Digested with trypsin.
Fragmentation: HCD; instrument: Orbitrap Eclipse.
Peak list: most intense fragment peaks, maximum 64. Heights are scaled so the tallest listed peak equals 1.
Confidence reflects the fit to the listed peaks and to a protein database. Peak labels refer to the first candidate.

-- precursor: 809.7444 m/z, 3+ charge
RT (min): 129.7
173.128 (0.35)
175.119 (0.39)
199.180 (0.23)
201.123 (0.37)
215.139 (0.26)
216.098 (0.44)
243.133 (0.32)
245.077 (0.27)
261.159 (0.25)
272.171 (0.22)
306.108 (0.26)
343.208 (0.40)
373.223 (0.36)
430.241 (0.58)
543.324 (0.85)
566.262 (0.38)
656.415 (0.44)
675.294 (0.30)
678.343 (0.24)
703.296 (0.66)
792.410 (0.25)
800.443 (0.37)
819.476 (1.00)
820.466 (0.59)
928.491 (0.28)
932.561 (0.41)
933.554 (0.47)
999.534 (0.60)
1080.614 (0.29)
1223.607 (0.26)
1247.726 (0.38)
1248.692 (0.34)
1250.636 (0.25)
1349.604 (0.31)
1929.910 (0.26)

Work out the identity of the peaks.
173.128 [a2] | 175.119 [y1] | 201.123 [b2] | 216.098 [internal-SQ] | 261.159 [internal-FL] | 272.171 [y2] | 343.208 [y3] | 430.241 [y4] | 543.324 [y5] | 656.415 [y6] | 678.343 [b7] | 819.476 [y7] | 932.561 [y8] | 1247.726 [y11]

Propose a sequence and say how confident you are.
SLASYGVSQDGDPAFLYLLSAPR [0.99]

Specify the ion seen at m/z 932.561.
For m/z 932.561, the assignment is y8: the last 8 residues (LYLLSAPR), charge 1+.

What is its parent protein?
SHANK-associated RH domain interacting protein (Sharpin, A0A8C2MCB7), residues 275 to 297.

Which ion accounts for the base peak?
m/z 819.476 corresponds to y7, i.e. the last 7 residues (YLLSAPR), charge 1+.